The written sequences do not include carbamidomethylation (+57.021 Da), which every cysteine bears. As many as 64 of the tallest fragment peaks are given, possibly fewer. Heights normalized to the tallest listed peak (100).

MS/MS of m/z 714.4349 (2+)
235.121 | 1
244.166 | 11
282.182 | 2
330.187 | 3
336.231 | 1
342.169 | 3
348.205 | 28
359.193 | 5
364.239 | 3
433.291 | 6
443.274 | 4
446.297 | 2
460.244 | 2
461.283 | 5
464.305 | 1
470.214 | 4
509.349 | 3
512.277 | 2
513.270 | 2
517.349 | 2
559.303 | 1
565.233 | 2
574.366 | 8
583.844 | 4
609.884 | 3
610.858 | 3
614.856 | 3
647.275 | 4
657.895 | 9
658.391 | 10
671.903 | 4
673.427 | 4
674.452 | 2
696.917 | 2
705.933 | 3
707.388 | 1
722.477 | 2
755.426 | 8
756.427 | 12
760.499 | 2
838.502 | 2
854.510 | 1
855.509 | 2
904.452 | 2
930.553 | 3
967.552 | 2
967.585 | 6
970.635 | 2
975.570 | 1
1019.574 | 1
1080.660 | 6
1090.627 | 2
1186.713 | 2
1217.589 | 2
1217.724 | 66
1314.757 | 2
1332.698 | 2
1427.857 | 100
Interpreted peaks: 244.166 = y2 +PK; 359.193 = y3 +D; 460.244 = y4 +T; 559.303 = y5 +V; 755.426 = y7 +PV; 854.510 = y8 +V; 967.585 = y9 +I; 1080.660 = y10 +L; 1217.724 = y11 +H; 1314.757 = y12 +P; 657.895 = y12(2+); 348.205 = b3 +LPH; 461.283 = b4 +L; 574.366 = b5 +I; 673.427 = b6 +V; 342.169 = y3-17; 330.187 = b3-18; 443.274 = b4-18; 583.844 = b11-18(2+); 433.291 = a4; 705.933 = prec-17(2+); 1427.857 = prec; 235.121 = int. PH; 658.391 = y12(2+)+i
Potential peptides:
  LPHLIVPVVTDPK: 99%
PTMs: none; Theoretical neutral mass: 1426.8548 Da; Error: +0.3 ppm; Intensity explained: 78%; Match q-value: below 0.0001; Protein's organism: Akkermansia muciniphila

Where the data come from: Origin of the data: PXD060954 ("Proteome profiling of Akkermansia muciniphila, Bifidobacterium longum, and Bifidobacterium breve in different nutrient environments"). Sampled organism(s): Akkermansia muciniphila ATCC BAA-835. The sample: strain: ATCC BAA-835; treatment: monoculture; medium: BHI base medium; material: cell pellet; time: 24 h. Enzyme used for proteolysis: trypsin. Spectra from timsTOF Pro.